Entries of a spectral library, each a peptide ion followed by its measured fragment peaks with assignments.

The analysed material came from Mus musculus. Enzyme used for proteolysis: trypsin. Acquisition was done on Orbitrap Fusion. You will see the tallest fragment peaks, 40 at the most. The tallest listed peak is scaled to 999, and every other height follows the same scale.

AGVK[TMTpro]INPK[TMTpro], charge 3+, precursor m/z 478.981
141.066,128
181.061,115
181.544,450
183.113,90
197.129,73
208.309,62
228.135,97 (b(3))
230.171,61
233.181,64
235.367,75
252.867,61
259.704,149
274.691,244 (y(2)^2)
276.363,78
279.683,106
293.680,73
304.302,67
305.215,618 (intact tag)
314.686,196
372.604,67
388.289,918
405.315,124
451.321,399 (y(1))
456.353,64
458.783,69
461.306,464
518.400,63
546.396,90
548.375,999 (y(2))
551.493,67
589.401,284 (internal-GVK[TMTpro])
620.639,58
632.443,127 (a(4))
660.438,383 (b(4))
662.417,67 (y(3))
776.962,63
1001.633,71
1083.225,77
1159.175,66
1404.654,63
Confidence in the match: near certain